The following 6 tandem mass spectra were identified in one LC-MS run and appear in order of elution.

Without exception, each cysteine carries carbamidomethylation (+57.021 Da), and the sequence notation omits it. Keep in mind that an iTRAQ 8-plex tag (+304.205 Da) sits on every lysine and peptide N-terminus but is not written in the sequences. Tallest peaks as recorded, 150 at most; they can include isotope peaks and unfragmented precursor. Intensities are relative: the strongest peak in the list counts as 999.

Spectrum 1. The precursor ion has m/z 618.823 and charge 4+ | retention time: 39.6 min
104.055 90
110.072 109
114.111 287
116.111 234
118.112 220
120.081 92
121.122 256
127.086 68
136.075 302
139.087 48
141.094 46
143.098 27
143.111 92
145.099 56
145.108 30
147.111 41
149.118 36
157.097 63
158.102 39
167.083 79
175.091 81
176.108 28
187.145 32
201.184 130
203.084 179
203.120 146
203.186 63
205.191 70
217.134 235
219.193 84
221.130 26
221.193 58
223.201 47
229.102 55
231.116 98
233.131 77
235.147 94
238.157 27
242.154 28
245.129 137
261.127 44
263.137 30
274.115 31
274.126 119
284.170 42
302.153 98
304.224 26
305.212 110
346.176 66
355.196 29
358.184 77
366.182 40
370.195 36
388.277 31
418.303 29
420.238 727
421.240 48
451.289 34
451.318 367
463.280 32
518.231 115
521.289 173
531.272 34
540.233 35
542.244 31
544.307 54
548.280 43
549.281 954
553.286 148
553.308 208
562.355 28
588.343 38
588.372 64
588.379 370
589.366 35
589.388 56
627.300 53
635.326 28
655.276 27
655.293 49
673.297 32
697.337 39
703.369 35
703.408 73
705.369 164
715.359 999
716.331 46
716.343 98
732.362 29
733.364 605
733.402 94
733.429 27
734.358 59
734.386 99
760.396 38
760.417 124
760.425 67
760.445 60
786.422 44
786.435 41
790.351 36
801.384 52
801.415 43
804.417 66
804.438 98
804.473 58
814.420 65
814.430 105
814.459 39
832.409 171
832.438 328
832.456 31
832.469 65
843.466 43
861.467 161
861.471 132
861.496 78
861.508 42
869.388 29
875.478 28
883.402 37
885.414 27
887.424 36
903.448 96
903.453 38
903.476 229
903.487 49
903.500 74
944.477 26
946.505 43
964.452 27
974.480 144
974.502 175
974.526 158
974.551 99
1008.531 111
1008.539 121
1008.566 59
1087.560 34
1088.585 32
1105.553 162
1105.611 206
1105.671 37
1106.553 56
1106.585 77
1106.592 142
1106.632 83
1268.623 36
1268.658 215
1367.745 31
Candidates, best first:
1. DEPSVAAMVYPFTGDHK (confidence 0.99)
Modified residues: only the fixed ones | Elemental formula: C97[13C]14H170N26[15N]2O33S | Calculated monoisotopic mass: 2471.2616 Da | Backbone bonds with an ion: 15 of 16 | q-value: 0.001 | Measured neutral mass: 2471.263 Da
Annotated peaks:
| m/z | ion |
|---|---|
| 715.359 | b4-H2O |
| 549.281 | b2 |
| 420.238 | b1 |
| 733.364 | b4 |
| 588.379 | y2 |
| 451.318 | y1 |
| 832.438 | b5 |
| 136.075 | Y immonium |
| 114.111 | tag reporter |
| 121.122 | tag reporter |
| 217.134 | int PF-CO |
| 116.111 | tag reporter |
| 903.476 | b6 |
| 118.112 | tag reporter |
| 1268.658 | y8 |
| 553.308 | y7^2 |
| 1105.611 | y7 |
| 203.084 | int AM |
| 974.502 | b7 |
| 521.289 | a2 |
| 705.369 | a4 |
| 1105.553 | b8 |
| 861.467 | y13-H2O^2 |
| 203.120 | int MV-CO |
| 245.129 | int PF |
| 861.471 | y5 |
| 1008.539 | y6 |
| 305.212 | cleaved tag |
| 110.072 | H immonium |
| 804.438 | a5 |
| 231.116 | int MV |
| 302.153 | int AMV |
| 104.055 | M immonium |
| 175.091 | int AM-CO |
| 703.408 | y3 |
| 760.425 | y4 |
| 346.176 | int PFT |
| 814.420 | b5-H2O |
| 1106.553 | b8 13C |
| 421.240 | b1 13C |
| 843.466 | y5-H2O |
| 531.272 | b2-H2O |
| 1087.560 | b8-H2O |
| 1088.585 | y7-NH3 |
| 1367.745 | y9 |
| 263.137 | int VY |
| 355.196 | int PSVA |
| 875.478 | a6 |

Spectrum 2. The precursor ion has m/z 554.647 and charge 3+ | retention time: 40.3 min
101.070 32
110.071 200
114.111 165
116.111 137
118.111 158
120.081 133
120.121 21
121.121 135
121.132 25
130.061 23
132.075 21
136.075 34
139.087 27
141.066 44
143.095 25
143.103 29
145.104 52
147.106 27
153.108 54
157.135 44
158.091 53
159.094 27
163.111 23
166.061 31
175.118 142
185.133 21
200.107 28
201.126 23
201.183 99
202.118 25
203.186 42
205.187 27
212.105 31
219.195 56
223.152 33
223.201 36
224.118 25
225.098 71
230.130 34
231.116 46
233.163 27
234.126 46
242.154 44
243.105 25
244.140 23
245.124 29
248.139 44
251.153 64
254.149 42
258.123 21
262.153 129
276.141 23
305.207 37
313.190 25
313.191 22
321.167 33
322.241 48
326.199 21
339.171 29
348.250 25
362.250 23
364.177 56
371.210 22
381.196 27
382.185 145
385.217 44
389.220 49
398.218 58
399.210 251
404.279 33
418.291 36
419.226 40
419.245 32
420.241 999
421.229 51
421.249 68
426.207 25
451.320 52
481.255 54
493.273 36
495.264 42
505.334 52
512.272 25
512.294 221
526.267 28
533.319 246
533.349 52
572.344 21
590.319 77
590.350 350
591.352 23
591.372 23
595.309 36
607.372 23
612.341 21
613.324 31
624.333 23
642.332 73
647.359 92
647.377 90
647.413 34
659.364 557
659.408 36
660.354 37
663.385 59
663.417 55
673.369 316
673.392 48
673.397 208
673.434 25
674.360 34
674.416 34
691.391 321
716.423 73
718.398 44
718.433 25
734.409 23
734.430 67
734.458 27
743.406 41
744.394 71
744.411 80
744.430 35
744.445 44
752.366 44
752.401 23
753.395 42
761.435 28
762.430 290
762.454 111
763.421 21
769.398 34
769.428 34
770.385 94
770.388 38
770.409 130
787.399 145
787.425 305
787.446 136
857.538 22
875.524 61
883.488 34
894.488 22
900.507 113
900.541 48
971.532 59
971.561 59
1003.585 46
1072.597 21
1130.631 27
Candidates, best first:
1. DIGTAIQFLHSR (confidence 0.99)
Modified residues: only the fixed ones | Elemental formula: C67[13C]7H120N21[15N]O21 | Calculated monoisotopic mass: 1660.9204 Da | Backbone bonds with an ion: 11 of 11 | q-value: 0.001 | Measured neutral mass: 1660.919 Da
Annotated peaks:
| m/z | ion |
|---|---|
| 420.241 | b1 |
| 659.364 | y5 |
| 590.350 | b3 |
| 691.391 | b4 |
| 787.425 | y6 |
| 762.430 | b5 |
| 399.210 | y3 |
| 533.319 | b2 |
| 512.294 | y4 |
| 110.071 | H immonium |
| 114.111 | tag reporter |
| 118.111 | tag reporter |
| 382.185 | y3-NH3 |
| 175.118 | y1 |
| 116.111 | tag reporter |
| 121.121 | tag reporter |
| 262.153 | y2 |
| 900.507 | y7 |
| 744.411 | b11^2 |
| 642.332 | y5-NH3 |
| 225.098 | int HS |
| 875.524 | b6 |
| 971.532 | y8 |
| 398.218 | int FLH |
| 158.091 | y1-NH3 |
| 505.334 | a2 |
| 389.220 | int IQF |
| 673.392 | b4-H2O |
| 1003.585 | b7 |
| 248.139 | y4-NH3^2 |
| 495.264 | y4-NH3 |
| 770.388 | y6-NH3 |
| 769.398 | y6-H2O |
| 883.488 | y7-NH3 |
| 101.070 | Q immonium |
| 245.124 | y2-NH3 |
| 200.107 | y3^2 |
| 381.196 | y3-H2O |
| 313.190 | int AIQ |
| 244.140 | y2-H2O |
| 591.352 | b3 13C |
| 572.344 | b3-H2O |
| 1072.597 | y9 |
| 120.121 | tag reporter |

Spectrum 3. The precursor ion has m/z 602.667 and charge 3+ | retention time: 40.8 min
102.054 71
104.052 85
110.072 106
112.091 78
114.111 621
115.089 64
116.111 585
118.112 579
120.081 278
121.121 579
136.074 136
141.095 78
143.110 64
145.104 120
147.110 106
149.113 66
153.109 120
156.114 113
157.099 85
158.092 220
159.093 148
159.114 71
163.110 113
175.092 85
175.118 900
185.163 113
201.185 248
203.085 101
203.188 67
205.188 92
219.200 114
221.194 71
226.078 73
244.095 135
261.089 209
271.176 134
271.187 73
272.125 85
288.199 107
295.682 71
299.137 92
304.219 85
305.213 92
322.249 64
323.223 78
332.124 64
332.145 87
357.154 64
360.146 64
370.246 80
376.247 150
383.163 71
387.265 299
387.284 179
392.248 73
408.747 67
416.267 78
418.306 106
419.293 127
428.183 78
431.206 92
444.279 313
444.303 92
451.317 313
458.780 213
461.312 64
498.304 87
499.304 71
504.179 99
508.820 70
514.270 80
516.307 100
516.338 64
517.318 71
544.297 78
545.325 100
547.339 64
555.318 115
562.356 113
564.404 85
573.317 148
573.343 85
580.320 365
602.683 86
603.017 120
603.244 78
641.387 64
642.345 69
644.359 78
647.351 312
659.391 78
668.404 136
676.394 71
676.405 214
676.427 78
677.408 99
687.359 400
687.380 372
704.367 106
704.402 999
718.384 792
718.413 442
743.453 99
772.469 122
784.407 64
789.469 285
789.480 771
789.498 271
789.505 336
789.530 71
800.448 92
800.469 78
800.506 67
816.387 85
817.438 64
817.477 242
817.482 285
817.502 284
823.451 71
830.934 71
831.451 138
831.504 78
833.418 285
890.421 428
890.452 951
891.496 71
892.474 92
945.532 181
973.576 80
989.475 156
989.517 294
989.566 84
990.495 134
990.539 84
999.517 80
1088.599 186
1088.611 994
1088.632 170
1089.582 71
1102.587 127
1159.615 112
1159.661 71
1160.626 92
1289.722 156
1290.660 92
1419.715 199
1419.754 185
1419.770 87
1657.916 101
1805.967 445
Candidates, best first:
1. RENIVGDAMEVLR (confidence 0.99)
Modified residues: only the fixed ones | Elemental formula: C69[13C]7H132N23[15N]O24S | Calculated monoisotopic mass: 1804.9772 Da | Backbone bonds with an ion: 12 of 12 | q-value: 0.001 | Measured neutral mass: 1804.979 Da
Annotated peaks:
| m/z | ion |
|---|---|
| 704.402 | b3 |
| 890.452 | y8 |
| 175.118 | y1 |
| 718.384 | y6 |
| 789.480 | a4 |
| 114.111 | tag reporter |
| 116.111 | tag reporter |
| 118.112 | tag reporter |
| 121.121 | tag reporter |
| 1805.967 | parent |
| 687.380 | b3-NH3 |
| 580.320 | b8^2 |
| 647.351 | y5 |
| 387.265 | y3 |
| 989.517 | y9 |
| 817.482 | b4 |
| 833.418 | y7 |
| 158.092 | y1-NH3 |
| 676.405 | a3 |
| 458.780 | b5^2 |
| 261.089 | int ME |
| 1419.715 | b10 |
| 1088.599 | b7 |
| 573.317 | b2-NH3 |
| 271.176 | y2-NH3 |
| 1102.587 | y10 |
| 562.356 | a2 |
| 1159.615 | b8 |
| 288.199 | y2 |
| 203.085 | int AM |
| 516.307 | y4 |
| 677.408 | a3 13C |
| 1160.626 | b8 13C |
| 1290.660 | b9 |
| 305.213 | cleaved tag |
| 800.448 | b4-NH3 |
| 498.304 | y4-H2O |
| 104.052 | M immonium |
| 272.125 | int VGD |
| 816.387 | y7-NH3 |
| 973.576 | b6 |
| 370.246 | y3-NH3 |
| 102.054 | E immonium |
| 295.682 | b2^2 |
| 332.124 | int AME |
| 461.312 | b1 |

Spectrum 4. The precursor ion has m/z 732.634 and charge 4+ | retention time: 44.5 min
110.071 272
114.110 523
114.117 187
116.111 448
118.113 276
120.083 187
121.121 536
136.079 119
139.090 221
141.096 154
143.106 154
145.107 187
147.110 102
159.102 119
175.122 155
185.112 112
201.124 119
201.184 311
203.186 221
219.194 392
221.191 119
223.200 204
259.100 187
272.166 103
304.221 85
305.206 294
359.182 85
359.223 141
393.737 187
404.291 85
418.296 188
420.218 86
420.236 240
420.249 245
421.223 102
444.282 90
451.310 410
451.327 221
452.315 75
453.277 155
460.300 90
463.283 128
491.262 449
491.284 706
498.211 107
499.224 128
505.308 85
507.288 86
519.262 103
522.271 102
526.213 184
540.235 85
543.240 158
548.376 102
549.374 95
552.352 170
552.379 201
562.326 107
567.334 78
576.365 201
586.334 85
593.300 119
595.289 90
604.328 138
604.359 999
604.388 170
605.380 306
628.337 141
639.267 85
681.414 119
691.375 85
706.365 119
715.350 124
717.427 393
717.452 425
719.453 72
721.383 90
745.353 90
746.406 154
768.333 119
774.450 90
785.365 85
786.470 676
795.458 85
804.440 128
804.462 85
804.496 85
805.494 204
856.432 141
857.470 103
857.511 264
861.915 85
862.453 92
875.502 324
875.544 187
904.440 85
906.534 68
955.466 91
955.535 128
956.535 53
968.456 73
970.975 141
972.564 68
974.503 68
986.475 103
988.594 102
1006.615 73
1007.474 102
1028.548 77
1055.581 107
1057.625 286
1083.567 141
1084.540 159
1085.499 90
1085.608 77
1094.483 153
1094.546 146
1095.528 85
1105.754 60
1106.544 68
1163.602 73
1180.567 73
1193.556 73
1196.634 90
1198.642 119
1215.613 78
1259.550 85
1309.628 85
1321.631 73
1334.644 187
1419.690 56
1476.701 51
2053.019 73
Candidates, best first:
1. DALLSALSIQNYHLECNETK (confidence 0.99)
Modified residues: only the fixed ones | Elemental formula: C113[13C]14H207N33[15N]2O41S | Calculated monoisotopic mass: 2926.5320 Da | Backbone bonds with an ion: 13 of 19 | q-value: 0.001 | Measured neutral mass: 2926.507 Da
Annotated peaks:
| m/z | ion |
|---|---|
| 604.359 | b3 |
| 491.284 | b2 |
| 786.470 | b5-H2O |
| 121.121 | tag reporter |
| 114.110 | tag reporter |
| 116.111 | tag reporter |
| 717.452 | b4 |
| 451.310 | y1 |
| 875.502 | b6 |
| 1057.625 | b8-H2O |
| 118.113 | tag reporter |
| 110.071 | H immonium |
| 857.511 | b6-H2O |
| 420.236 | b1 |
| 576.365 | a3 |
| 114.117 | tag reporter |
| 1334.644 | y8 |
| 1084.540 | y6 |
| 463.283 | a2 |
| 681.414 | y3 |
| 857.470 | b13-NH3^2 |
| 988.594 | b7 |
| 955.466 | y5 |
| 795.458 | y4 |
| 861.915 | y11-NH3^2 |
| 804.462 | b5 |
| 452.315 | y1 13C |
| 1180.567 | y7-NH3 |
| 2053.019 | y14 |

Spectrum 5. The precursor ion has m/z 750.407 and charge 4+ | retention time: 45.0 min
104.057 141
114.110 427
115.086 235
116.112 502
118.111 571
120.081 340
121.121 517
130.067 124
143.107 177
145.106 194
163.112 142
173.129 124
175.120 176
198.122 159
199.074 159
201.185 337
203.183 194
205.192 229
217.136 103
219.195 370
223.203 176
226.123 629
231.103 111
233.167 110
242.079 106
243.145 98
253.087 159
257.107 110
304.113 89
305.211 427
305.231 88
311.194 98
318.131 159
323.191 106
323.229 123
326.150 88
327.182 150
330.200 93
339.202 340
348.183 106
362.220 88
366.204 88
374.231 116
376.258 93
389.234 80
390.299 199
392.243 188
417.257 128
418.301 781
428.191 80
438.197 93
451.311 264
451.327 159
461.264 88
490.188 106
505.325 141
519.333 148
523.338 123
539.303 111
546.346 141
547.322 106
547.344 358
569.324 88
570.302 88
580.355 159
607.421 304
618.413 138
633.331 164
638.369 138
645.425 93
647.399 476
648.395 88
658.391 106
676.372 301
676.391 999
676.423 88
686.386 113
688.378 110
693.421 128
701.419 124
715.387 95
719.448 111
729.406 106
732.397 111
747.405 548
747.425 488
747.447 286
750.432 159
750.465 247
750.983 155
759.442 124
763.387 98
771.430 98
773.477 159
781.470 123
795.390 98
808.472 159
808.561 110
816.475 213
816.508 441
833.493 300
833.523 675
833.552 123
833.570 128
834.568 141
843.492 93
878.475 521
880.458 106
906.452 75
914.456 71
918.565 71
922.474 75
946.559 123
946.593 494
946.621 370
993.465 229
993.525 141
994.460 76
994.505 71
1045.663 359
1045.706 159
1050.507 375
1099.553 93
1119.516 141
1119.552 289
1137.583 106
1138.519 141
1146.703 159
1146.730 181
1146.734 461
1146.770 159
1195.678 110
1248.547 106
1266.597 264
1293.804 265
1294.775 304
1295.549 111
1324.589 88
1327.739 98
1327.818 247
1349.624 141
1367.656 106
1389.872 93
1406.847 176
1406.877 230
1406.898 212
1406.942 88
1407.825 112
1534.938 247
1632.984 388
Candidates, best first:
1. IEEAMDGSETPQLFTVLPEKR (confidence 0.99)
Modified residues: only the fixed ones | Elemental formula: C118[13C]14H216N32[15N]2O42S | Calculated monoisotopic mass: 2997.5942 Da | Backbone bonds with an ion: 17 of 20 | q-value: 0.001 | Measured neutral mass: 2997.599 Da
Annotated peaks:
| m/z | ion |
|---|---|
| 676.391 | b3 |
| 418.301 | b1 |
| 833.523 | y4 |
| 118.111 | tag reporter |
| 878.475 | b5 |
| 121.121 | tag reporter |
| 116.112 | tag reporter |
| 946.593 | y5 |
| 747.425 | b4 |
| 647.399 | y8^2 |
| 816.508 | y11^2 |
| 114.110 | tag reporter |
| 1050.507 | b7 |
| 1045.663 | y6 |
| 547.344 | b2 |
| 607.421 | y2 |
| 1293.804 | y8 |
| 1266.597 | b9 |
| 1534.938 | y10 |
| 1406.877 | y9 |
| 816.475 | y4-NH3 |
| 390.299 | a1 |
| 175.120 | y1 |
| 318.131 | int SET |
| 1146.703 | y7 |
| 1119.516 | b8-H2O |
| 1349.624 | b10-H2O |
| 417.257 | y4^2 |
| 759.442 | y10-NH3^2 |
| 523.338 | y6^2 |
| 719.448 | y3-NH3 |
| 729.406 | b4-H2O |
| 1367.656 | b10 |
| 1389.872 | y9-NH3 |

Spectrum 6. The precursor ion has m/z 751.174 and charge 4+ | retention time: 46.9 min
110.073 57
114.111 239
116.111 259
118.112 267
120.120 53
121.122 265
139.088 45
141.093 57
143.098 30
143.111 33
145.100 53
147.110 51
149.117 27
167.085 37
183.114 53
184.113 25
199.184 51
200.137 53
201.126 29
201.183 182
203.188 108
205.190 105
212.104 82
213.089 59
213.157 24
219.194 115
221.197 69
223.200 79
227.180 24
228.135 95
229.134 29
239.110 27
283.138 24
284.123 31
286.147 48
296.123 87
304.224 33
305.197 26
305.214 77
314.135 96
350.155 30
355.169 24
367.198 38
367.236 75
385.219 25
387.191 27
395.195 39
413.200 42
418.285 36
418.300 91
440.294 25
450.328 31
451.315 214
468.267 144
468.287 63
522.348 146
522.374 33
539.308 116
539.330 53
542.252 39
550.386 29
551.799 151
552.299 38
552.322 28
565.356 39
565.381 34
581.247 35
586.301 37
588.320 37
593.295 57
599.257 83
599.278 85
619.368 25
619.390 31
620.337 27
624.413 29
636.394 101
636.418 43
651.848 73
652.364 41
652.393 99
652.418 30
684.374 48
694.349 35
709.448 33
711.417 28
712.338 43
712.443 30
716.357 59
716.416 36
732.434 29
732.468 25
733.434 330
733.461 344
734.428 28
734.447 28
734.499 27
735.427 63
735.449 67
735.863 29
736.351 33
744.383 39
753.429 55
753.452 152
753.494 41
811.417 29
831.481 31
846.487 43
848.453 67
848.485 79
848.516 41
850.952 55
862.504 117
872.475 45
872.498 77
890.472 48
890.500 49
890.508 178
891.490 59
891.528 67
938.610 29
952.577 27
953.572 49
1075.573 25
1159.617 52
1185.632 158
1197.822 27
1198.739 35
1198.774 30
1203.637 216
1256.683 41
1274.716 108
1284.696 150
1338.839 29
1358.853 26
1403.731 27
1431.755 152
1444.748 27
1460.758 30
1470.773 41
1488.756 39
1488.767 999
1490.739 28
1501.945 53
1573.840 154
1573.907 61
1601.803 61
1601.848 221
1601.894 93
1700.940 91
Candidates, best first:
1. YALTHPDTVEGLVLINIDPNAK (confidence 0.99)
Modified residues: only the fixed ones | Elemental formula: C122[13C]14H221N33[15N]2O40 | Calculated monoisotopic mass: 3000.6745 Da | Backbone bonds with an ion: 17 of 21 | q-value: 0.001 | Measured neutral mass: 3000.667 Da
Annotated peaks:
| m/z | ion |
|---|---|
| 1488.767 | b11 |
| 733.461 | y4 |
| 118.112 | tag reporter |
| 121.122 | tag reporter |
| 116.111 | tag reporter |
| 114.111 | tag reporter |
| 1601.848 | b12 |
| 1203.637 | b8 |
| 451.315 | y1 |
| 1185.632 | b8-H2O |
| 753.452 | b4 |
| 1431.755 | b10 |
| 551.799 | b7^2 |
| 1284.696 | b9-H2O |
| 522.348 | y2 |
| 468.267 | b1 |
| 862.504 | a5 |
| 539.308 | b2 |
| 636.394 | y3 |
| 652.393 | b3 |
| 314.135 | int PDT |
| 228.135 | int IN |
| 1700.940 | b13 |
| 296.123 | int PDT-H2O |
| 212.104 | int PN |
| 848.485 | y5 |
| 305.214 | cleaved tag |
| 872.498 | b5-H2O |
| 367.236 | y4^2 |
| 651.848 | b9^2 |
| 891.528 | y14-NH3^2 |
| 735.427 | b4-H2O |
| 213.089 | int PD |
| 110.073 | H immonium |
| 850.952 | b13^2 |
| 200.137 | int IN-CO |
| 120.120 | tag reporter |
| 890.500 | b5 |
| 413.200 | int PDTV |
| 1470.773 | b11-H2O |
| 552.299 | b7^2 13C |
| 716.416 | y4-NH3 |
| 624.413 | a3 |
| 619.368 | y3-NH3 |
| 283.138 | int PNA |

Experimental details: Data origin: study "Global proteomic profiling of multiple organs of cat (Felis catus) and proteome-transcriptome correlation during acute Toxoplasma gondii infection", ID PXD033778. Sample from Felis catus. The sample: time: 7 days post-infection. Digestion of the proteins employed trypsin. Acquisition was done on TripleTOF 5600.